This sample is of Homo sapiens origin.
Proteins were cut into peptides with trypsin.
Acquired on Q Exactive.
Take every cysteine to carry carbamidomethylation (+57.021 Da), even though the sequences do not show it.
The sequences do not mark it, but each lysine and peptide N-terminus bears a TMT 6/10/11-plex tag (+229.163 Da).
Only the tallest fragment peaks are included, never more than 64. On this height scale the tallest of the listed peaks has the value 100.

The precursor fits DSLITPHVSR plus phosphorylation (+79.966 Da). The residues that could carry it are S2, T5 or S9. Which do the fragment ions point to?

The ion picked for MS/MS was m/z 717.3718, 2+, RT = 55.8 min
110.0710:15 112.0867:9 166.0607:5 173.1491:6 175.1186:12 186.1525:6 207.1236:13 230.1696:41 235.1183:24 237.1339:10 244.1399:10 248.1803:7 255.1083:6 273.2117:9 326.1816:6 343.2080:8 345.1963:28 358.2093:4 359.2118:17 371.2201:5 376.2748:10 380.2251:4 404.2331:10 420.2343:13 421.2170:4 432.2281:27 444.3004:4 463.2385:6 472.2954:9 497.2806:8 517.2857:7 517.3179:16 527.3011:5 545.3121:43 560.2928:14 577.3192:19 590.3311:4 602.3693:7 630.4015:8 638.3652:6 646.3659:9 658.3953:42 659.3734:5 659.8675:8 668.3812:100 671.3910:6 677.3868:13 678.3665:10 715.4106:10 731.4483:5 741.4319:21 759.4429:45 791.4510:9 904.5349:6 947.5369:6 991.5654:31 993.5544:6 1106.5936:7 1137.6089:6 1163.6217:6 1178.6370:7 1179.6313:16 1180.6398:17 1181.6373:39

A fit to b7^2 at 497.2806, b5 at 759.4429 and b7 at 993.5544 is obtained with S9 and not with T5. Checked against b3 at 545.3121, b4 at 658.3953 and b5 at 759.4429: S9 fits, no fit for S2. The modification is on S9: DSLITPHVS(+79.97)R.

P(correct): 0.99
Ion assignments:
y1 175.1186
b1 345.1963
b2 432.2281
b3 545.3121
b4 658.3953
b5 759.4429
b7 993.5544
b7^2 497.2806
y2-H3PO4 244.1399
y3-H3PO4 343.2080
y5-H3PO4 577.3192
y6-H3PO4 678.3665
y7-H3PO4 791.4510
y8-H3PO4 904.5349
y9-H3PO4 991.5654
b3-H2O 527.3011
b5-H2O 741.4319
a2 404.2331
a3 517.3179
a4 630.4015
a5 731.4483
prec-H3PO4^2 668.3812
int PH-CO 207.1236
int PH 235.1183
int HV 237.1339
H immonium 110.0710
R-NH3 immonium 112.0867
whole tag 230.1696